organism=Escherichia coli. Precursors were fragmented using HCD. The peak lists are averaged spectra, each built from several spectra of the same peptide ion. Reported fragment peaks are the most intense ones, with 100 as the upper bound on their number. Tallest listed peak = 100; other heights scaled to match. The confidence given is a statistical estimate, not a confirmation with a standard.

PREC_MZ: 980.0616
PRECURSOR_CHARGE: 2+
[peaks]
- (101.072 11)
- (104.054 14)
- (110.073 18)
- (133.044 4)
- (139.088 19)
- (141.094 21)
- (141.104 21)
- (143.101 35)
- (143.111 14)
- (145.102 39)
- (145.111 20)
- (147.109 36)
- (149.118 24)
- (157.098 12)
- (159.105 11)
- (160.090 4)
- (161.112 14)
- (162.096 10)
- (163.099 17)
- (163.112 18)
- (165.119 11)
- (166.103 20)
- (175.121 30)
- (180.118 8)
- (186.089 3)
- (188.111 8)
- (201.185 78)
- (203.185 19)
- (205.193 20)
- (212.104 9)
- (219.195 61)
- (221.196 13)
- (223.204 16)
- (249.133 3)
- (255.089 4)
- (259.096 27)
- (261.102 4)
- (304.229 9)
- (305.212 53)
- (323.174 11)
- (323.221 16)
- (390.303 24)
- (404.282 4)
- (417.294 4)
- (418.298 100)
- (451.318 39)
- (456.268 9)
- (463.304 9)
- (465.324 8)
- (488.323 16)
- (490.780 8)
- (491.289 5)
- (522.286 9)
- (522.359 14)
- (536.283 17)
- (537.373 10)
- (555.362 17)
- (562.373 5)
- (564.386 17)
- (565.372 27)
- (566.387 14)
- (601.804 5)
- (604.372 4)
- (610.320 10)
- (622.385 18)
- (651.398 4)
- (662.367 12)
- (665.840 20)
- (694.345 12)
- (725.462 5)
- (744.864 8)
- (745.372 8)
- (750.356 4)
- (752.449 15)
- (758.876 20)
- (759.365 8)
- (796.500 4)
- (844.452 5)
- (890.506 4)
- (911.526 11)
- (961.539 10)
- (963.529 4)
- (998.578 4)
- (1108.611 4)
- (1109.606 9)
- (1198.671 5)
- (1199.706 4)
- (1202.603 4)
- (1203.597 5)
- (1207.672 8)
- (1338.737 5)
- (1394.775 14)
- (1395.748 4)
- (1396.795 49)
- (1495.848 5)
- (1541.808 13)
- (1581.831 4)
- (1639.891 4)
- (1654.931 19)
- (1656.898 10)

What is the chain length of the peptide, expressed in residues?
Residue count: 13.

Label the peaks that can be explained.
- 212.10: internal GPG
- 305.21: whole tag
- 390.30: a_1+
- 418.30: b_1+
- 451.32: y_1+
- 490.78: y_6-H2O++
- 491.29: y_6-NH3++
- 522.36: y_2+
- 537.37: a_2+
- 565.37: b_2+
- 604.37: b_3-H2O+
- 622.39: b_3+
- 651.40: y_3+
- 752.45: y_4+
- 890.51: b_6+
- 961.54: b_7+
- 998.58: y_6+
- 1108.61: b_8+
- 1207.67: b_9+
- 1394.78: y_11+
- 1541.81: y_12+

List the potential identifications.
(itraq8)-IFGPGNAFVTEAK(itraq8)
Confidence: high

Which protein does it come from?
Histidinol dehydrogenase (hisD, P06988), residues 206 to 218.

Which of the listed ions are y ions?
y1, y2, y3, y4, y6, y11 and y12.

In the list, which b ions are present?
b1, b2, b3, b6, b7, b8 and b9.